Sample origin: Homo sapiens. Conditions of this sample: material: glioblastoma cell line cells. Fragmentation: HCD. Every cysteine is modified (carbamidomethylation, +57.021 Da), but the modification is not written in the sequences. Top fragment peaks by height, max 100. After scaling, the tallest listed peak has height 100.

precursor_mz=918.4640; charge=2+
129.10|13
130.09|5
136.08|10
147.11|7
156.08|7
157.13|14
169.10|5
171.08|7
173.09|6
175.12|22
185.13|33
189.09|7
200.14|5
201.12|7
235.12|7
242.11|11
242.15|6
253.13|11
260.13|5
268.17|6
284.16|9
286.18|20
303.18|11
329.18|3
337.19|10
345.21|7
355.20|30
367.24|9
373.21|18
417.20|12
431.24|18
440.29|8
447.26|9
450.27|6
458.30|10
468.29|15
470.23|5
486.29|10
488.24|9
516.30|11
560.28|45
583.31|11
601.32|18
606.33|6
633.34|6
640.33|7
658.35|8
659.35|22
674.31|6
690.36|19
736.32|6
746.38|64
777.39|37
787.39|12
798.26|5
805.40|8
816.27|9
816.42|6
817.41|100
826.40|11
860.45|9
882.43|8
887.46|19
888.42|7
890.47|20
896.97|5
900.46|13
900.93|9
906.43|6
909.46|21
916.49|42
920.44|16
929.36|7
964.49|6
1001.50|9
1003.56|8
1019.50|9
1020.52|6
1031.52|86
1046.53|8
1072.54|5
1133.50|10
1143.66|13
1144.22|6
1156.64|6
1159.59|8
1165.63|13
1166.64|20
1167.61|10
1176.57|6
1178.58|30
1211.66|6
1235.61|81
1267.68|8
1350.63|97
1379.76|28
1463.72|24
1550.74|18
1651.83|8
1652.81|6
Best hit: IATSLDGFDVASVQ(+0.98)QQR
Match confidence: high
Modifications: deamidation on Q14
Error: +4.0 ppm
Share of listed intensity explained: 65%
Residues whose order the peaks leave open: I1-A2
Fragment annotation: 175.12 y_1+ | 303.18 y_2+ | 431.24 y_3+ | 560.28 y_4+ | 659.35 y_5+ | 746.38 y_6+ | 817.41 y_7+ | 916.49 y_8+ | 1031.52 y_9+ | 1178.58 y_10+ | 1235.61 y_11+ | 1350.63 y_12+ | 1463.72 y_13+ | 1550.74 y_14+ | 826.40 y_15++ | 185.13 b_2+ | 286.18 b_3+ | 373.21 b_4+ | 486.29 b_5+ | 601.32 b_6+ | 658.35 b_7+ | 920.44 b_9+ | 1019.50 b_10+ | 268.17 b_3-H2O+ | 355.20 b_4-H2O+ | 468.29 b_5-H2O+ | 583.31 b_6-H2O+ | 640.33 b_7-H2O+ | 787.39 b_8-H2O+ | 1001.50 b_10-H2O+ | 1072.54 b_11-H2O+ | 157.13 a_2+ | 345.21 a_4+ | 458.30 a_5+ | 909.46 precursor-H2O++ | 171.08 int(TS-H2O) | 173.09 int(AT) | 189.09 int(TS) | 201.12 int(SL) | 242.11 int(ATS-H2O) | 260.13 int(ATS) | 417.20 int(TSLD)